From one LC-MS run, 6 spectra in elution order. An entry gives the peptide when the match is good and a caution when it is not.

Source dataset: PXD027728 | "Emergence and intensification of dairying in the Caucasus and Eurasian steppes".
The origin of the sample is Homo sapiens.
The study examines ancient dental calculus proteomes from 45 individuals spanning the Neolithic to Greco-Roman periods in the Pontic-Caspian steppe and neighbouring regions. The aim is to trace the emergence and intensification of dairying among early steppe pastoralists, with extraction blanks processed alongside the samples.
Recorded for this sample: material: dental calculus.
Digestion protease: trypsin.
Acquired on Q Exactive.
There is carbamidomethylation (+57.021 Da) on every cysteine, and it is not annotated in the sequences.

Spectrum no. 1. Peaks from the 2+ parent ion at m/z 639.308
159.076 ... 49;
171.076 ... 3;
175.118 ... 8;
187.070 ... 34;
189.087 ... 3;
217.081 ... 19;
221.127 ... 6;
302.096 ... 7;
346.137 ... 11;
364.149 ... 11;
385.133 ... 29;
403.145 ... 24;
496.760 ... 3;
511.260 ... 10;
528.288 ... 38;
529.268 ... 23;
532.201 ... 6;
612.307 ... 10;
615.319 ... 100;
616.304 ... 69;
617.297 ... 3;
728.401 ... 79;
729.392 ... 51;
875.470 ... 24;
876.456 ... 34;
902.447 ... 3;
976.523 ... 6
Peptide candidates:
1. N(deam)AN(deam)TFISPQQR [0.99]
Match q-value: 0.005
Peak assignments:
a2	159.08
y1	175.12
b2	187.07
int(N(deam)T-CO)	189.09
int(N(deam)T)	217.08
b3	302.10
int(N(deam)TF-H2O)	346.14
int(N(deam)TF)	364.15
b4-H2O	385.13
b4	403.15
y4-NH3	511.26
y4	528.29
b5-H2O	532.20
y5	615.32
y6	728.40
y7	875.47
y8	976.52

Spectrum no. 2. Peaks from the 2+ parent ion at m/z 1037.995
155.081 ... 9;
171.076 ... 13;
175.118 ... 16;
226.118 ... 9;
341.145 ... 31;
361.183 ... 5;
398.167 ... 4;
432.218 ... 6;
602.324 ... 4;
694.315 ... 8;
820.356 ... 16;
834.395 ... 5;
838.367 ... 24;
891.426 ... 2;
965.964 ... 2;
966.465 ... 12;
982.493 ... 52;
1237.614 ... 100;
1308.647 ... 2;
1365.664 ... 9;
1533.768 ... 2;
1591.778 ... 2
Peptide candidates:
1. GSPGADGPAGAPGTPGPQ(deam)GIAGQ(deam)R [0.85]
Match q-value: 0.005
Peak assignments:
int(PG)	155.08
y1	175.12
int(PGA)	226.12
int(PGAD)	341.15
y3	361.18
int(PGADG)	398.17
y4	432.22
y6	602.32
b11-H2O	820.36
b11	838.37
y22++	965.96
y10	982.49
y13	1237.61
y14	1308.65
y15	1365.66
y17	1533.77

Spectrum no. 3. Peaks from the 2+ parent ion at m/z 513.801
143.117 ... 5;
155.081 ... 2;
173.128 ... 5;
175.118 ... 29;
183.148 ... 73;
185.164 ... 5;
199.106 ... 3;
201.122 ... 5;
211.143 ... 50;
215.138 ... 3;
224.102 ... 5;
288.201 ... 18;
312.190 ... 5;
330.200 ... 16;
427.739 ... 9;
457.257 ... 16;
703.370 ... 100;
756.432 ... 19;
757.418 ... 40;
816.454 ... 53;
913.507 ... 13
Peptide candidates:
1. LPIGTQQ(deam)IR [0.65]
2. LPIGTQ(deam)QIR [0.35]
Peak assignments for the leading candidate:
y1	175.12
a2	183.15
b2	211.14
y2	288.20
y8++	457.26
y6	703.37
y7	816.45
y8	913.51

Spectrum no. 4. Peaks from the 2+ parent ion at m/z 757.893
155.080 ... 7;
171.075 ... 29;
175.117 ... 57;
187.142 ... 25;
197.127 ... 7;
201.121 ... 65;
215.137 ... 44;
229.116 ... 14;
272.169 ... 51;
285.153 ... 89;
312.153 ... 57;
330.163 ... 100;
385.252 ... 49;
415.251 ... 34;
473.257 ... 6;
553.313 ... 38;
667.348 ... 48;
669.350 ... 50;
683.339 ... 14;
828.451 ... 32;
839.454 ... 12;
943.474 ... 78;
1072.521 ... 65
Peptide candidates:
1. ITDIEN(deam)GSLAN(deam)IPR [0.99]
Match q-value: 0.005
Peak assignments:
y1	175.12
a2	187.14
b2-H2O	197.13
int(SL)	201.12
b2	215.14
int(DI)	229.12
y2	272.17
b3-H2O	312.15
b3	330.16
y3	385.25
y8	828.45
y9	943.47
y10	1072.52

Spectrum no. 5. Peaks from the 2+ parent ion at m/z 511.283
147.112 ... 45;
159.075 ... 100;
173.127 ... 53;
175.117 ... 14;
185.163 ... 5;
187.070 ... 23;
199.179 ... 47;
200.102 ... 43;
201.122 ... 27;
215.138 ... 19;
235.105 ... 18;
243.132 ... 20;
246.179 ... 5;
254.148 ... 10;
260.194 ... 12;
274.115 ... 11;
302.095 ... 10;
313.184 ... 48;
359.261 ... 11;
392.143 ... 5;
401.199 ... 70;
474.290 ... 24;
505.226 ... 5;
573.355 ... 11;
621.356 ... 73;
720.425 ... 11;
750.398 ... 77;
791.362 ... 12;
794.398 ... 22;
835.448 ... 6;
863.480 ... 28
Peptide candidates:
1. ASLQ(deam)FDLVK [0.99]
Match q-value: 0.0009
Peak assignments:
y1	147.11
b2	159.08
int(SL-CO)	173.13
int(SL)	201.12
int(LQ(deam)-CO)	215.14
int(LQ(deam))	243.13
y2	246.18
b3-H2O	254.15
y3	359.26
int(Q(deam)FD)	392.14
b4	401.20
y4	474.29
int(LQ(deam)FD)	505.23
y5	621.36
y6	750.40
y7	863.48

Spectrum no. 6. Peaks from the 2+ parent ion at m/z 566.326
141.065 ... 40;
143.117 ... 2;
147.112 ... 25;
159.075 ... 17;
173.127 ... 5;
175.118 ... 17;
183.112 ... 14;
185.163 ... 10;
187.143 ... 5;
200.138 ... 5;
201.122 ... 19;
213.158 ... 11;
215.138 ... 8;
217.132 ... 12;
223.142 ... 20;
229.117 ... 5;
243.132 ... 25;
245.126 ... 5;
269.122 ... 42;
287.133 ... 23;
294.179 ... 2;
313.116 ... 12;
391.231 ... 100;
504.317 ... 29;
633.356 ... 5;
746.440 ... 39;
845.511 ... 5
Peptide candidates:
1. GTQVLELPFK [0.99]
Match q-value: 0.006
Specificity: one end was not made by the enzyme
Peak assignments:
b2-H2O	141.07
y1	147.11
b2	159.08
int(VL-CO)	185.16
int(VL)	213.16
int(LE-CO)	215.14
int(PF-CO)	217.13
int(LE)	243.13
int(PF)	245.13
b3-H2O	269.12
b3	287.13
y2	294.18
y3	391.23
y4	504.32
y5	633.36
y6	746.44
y7	845.51